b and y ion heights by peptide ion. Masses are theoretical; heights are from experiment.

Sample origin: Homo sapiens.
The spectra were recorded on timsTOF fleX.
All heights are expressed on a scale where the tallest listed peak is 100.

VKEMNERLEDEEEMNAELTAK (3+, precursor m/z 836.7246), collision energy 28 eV
(319.198 100) "y3"
(622.801 67) "b10^2+"
(1141.002 57) "y19^2+"
(632.361 54) "y6"
(877.445 51) "y8"
(565.287 48) "b9^2+"
(357.213 46) "b3"
(974.425 46) "b16^2+"
(1076.480 42) "y18^2+"
(1264.573 41) "y11"
(731.339 38) "b6"
(746.404 38) "y7"
(561.324 29) "y5"
(754.825 28) "y13^2+"

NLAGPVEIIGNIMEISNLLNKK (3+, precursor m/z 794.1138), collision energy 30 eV
(356.193 100) "b4"
(1041.585 93) "y19^2+"
(794.441 83) "b8"
(1077.104 80) "y20^2+"
(793.950 69) "y14^2+"
(1013.074 65) "y18^2+"
(964.546 60) "b10"
(299.171 59) "b3"
(850.492 57) "y15^2+"
(737.408 39) "y13^2+"
(1078.589 39) "b11"
(929.578 12) "y8"
(595.334 8) "y10^2+"

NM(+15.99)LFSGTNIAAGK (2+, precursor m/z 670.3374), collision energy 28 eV
(818.437 100) "y9"
(965.505 43) "y10"
(375.170 40) "b3"
(731.405 27) "y8"
(262.086 25) "b2"
(609.270 24) "b5"
(1136.541 24) "b11"
(522.238 23) "b4"
(573.336 23) "y6"
(1078.589 19) "y11"
(767.339 15) "b7"
(459.293 13) "y5"
(1065.503 11) "b10"
(275.171 10) "y3"

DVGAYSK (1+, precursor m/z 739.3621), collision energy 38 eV
(397.208 100) "y3"
(468.245 99) "y4"
(506.225 95) "b5"
(343.161 88) "b4"
(272.124 87) "b3"
(624.335 76) "y6"
(525.267 75) "y5"

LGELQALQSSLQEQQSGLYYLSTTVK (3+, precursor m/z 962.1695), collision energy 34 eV
(744.391 100) "y13^2+"
(725.419 97) "b7"
(1172.605 96) "y21^2+"
(541.298 80) "b5"
(1016.515 68) "y18^2+"
(1144.625 66) "y10"
(535.309 64) "y5"
(612.335 59) "b6"
(808.912 59) "y14^2+"
(448.277 49) "y4"
(853.478 45) "b8"
(1653.844 45) "b15"
(811.456 42) "y7"
(648.393 38) "y6"
(929.483 30) "y16^2+"
(1140.626 28) "b11"
(974.519 26) "y8"